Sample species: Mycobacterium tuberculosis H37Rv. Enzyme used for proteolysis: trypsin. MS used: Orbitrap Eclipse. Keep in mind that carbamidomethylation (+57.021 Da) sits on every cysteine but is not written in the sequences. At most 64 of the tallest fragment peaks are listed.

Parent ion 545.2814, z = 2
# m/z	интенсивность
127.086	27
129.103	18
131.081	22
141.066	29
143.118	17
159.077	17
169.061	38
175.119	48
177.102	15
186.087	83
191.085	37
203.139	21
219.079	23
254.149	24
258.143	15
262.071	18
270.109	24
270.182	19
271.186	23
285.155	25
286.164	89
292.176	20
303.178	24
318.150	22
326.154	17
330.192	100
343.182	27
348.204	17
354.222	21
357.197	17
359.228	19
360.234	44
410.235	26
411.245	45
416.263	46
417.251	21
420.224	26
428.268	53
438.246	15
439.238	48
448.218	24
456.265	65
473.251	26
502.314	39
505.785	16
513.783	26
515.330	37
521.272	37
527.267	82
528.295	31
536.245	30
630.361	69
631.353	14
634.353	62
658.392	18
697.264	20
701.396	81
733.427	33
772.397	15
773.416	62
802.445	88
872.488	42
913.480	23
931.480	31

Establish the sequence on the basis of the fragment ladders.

The precursor has m/z 545.2814 and charge 2+, which gives a neutral mass of 1088.548 Da.

y-ion ladder, read starting at the C-terminus, from H2O plus a proton (19.018):
y1 175.119: +156.101 = R
y2 303.178: +128.059 = Q
y3 416.263: +113.085 = L/I
y4 515.330: +99.067 = V
y5 630.361: +115.031 = D
y6 701.396: +71.035 = A
y7 802.445: +101.049 = T
y8 931.480: +129.035 = E
MH+ minus the last y ion: 158.08 = a mass that would fit A + S, or G + T

So far the sequence reads [158.08]ETADVLQR, with masses in place of the unread parts. L = Leu or Ile.

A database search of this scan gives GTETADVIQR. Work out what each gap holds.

- GT: calculated 158.069, observed 158.08
Its calculated mass is 1088.546 Da, and the precursor gives 1088.548.

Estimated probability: 0.99
Assignments: {"a2": 131.081, "b2-H2O": 141.066, "b2": 159.077, "y1": 175.119, "b3-H2O": 270.109, "y2": 303.178, "y3": 416.263, "y4": 515.330, "y5": 630.361, "y6": 701.396, "y7": 802.445, "y8-H2O": 913.480, "y8": 931.480}
Likely interfering peptide: M(+15.99)AVDAAVQAAK, 2+, precursor 545.78. Ions: b2 219.079, b3 318.150, y7 658.392, y8 773.416, y9 872.488